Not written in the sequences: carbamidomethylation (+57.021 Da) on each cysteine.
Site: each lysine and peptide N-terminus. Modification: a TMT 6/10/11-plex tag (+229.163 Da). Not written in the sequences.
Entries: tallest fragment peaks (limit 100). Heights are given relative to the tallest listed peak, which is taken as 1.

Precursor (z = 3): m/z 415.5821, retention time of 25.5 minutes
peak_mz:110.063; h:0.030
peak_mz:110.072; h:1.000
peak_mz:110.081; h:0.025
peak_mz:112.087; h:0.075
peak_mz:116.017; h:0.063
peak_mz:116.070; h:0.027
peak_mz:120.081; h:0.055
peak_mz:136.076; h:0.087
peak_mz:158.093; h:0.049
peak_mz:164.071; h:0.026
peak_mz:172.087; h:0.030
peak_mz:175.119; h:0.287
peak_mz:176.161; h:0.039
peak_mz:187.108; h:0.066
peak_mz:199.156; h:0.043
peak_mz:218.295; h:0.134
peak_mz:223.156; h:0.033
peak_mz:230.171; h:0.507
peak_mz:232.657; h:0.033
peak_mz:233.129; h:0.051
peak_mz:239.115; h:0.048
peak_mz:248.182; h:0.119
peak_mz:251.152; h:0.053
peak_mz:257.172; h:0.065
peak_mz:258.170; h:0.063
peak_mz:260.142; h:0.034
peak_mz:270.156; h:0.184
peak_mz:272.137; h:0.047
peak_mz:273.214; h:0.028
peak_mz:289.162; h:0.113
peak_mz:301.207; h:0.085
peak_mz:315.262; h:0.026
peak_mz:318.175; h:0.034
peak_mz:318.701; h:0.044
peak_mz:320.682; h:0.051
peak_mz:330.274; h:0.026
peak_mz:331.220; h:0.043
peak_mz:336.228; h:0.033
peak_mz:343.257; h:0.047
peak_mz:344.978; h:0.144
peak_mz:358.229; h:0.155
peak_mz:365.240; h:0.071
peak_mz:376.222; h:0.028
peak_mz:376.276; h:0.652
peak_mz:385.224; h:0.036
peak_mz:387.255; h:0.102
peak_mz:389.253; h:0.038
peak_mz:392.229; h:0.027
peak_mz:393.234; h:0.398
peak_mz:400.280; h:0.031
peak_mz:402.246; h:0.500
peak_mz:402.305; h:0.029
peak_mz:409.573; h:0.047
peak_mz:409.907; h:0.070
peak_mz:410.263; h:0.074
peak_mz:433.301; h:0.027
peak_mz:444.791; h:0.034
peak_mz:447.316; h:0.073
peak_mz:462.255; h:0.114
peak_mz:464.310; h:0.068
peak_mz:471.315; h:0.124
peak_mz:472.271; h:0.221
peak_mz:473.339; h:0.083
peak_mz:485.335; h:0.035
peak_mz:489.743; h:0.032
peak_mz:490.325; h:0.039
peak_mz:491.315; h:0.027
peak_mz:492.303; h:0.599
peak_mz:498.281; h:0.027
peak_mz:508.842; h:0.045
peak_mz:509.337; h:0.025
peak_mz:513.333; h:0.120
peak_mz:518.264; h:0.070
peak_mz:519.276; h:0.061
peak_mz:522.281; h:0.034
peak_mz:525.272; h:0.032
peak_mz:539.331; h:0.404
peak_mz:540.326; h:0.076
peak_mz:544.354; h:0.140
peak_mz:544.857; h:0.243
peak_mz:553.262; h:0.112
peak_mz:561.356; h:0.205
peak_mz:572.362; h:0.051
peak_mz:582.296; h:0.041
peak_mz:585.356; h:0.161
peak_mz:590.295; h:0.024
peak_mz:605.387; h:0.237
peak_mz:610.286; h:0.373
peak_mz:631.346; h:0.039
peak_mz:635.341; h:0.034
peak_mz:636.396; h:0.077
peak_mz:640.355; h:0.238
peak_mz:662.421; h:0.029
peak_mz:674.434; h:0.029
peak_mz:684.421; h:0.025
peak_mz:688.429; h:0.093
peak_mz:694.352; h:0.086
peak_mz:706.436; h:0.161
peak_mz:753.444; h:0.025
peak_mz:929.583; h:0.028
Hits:
- YVITHLNR (near certain)
Elemental formula: C54[13C]4H94N15[15N]O14
Theoretical neutral mass: 1243.7240 Da
Bonds covered: 7 of 7
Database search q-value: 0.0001
Neutral mass: 1243.724 Da
Order taken from the database: none
Ions assigned: y1 +R 175.12, y2 +N 289.16, y3 +L 402.25, y4++ +H 270.16, y5 +T 640.36, y5++ 320.68, y6 +I 753.44, b1 +Y 393.23, b2 +V 492.30, b3 +I 605.39, b4 +T 706.44, y1-NH3 158.09, y2-NH3 272.14, y3-NH3 385.22, y4-NH3 522.28, b4-H2O 688.43, a1 365.24, a2 464.31, precursor-NH3+++ 409.91, immonium H 110.07, immonium R-NH3 112.09, immonium Y 136.08, cleaved tag 230.17
Likely co-fragmented peptide: LGATIDVEHSHVR (4+, m/z 416.48): b3 471.32, y4 498.28, b4 572.36, y5 635.34

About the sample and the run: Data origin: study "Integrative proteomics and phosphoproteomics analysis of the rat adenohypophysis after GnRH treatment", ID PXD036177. Biological source: Rattus norvegicus. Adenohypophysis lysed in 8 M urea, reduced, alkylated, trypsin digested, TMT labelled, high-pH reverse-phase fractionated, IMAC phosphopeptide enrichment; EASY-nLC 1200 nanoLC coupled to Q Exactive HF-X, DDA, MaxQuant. Experimental condition: material: adenohypophysis; multiplexed conditions: negative control and GnRH (gonadorelin) treated. Proteins were cut into peptides with trypsin. Peptide fragmentation: HCD.